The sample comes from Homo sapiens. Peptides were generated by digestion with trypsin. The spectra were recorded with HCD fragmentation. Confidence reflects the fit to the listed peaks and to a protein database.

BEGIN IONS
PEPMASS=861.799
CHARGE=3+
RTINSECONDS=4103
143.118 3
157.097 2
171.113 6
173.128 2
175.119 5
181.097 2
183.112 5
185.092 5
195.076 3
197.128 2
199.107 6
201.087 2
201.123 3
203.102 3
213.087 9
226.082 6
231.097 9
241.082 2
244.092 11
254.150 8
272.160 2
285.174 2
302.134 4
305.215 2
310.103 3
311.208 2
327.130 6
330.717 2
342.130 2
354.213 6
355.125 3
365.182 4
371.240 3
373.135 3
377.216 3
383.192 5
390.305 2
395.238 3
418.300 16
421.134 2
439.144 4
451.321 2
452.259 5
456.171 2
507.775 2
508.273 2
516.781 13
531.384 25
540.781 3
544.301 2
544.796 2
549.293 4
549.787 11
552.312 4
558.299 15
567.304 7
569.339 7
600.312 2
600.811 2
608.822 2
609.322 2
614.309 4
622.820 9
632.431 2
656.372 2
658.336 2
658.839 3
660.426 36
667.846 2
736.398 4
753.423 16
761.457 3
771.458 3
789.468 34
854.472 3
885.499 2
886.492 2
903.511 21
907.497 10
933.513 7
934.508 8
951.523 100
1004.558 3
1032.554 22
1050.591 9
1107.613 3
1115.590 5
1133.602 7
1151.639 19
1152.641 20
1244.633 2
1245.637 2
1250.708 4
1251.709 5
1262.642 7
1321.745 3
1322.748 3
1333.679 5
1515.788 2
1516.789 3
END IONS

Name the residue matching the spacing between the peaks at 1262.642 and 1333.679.
With a residue mass of 71.037, alanine (A) matches the gap of 71.037.

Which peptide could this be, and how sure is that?
[TMTpro]-LLEENETEAVTVPTPSPTPVR
Certainty: 99%

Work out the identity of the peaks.
143.118 is AV-CO internal, 157.097 is PS-CO internal, 171.113 is AV internal, 173.128 is VT-CO internal, 175.119 is y1, 181.097 is PT-H2O internal, 183.112 is VT-H2O internal, 185.092 is PS internal, 197.128 is VP internal, 199.107 is PT internal, 201.087 is EA internal, 201.123 is VT internal, 203.102 is ET-CO internal, 213.087 is ET-H2O internal, 226.082 is EN-H2O internal, 231.097 is ET internal, 244.092 is EN internal, 254.150 is AVT-H2O internal, 272.160 is AVT internal, 285.174 is y5++, 302.134 is TEA internal, 305.215 is tag ion, 354.213 is y3-NH3, 355.125 is EEN-H2O internal, 371.240 is y3, 373.135 is EEN internal, 377.216 is y7++, 383.192 is PTPS internal, 390.305 is a1, 418.300 is b1, 531.384 is b2, 552.312 is y5-NH3, 569.339 is y5, 632.431 is a3, 656.372 is y6, 660.426 is b3, 736.398 is y7-NH3, 753.423 is y7, 771.458 is b4-H2O, 789.468 is b4, 854.472 is y8, 885.499 is b5-H2O, 903.511 is b5, 933.513 is y9-H2O, 951.523 is y9, 1004.558 is a6, 1032.554 is b6, 1050.591 is y10, 1115.590 is b7-H2O, 1133.602 is b7, 1151.639 is y11, 1152.641 is y11 iso1, 1244.633 is b8-H2O, 1245.637 is b8-H2O iso1, 1250.708 is y12, 1251.709 is y12 iso1, 1262.642 is b8, 1321.745 is y13, 1322.748 is y13 iso1, 1333.679 is b9, 1515.788 is b11-H2O, 1516.789 is b11-H2O iso1

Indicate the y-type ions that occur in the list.
y1, y3, y5, y6, y7, y8, y9, y10, y11, y12 and y13.

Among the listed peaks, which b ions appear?
b1, b2, b3, b4, b5, b6, b7, b8 and b9.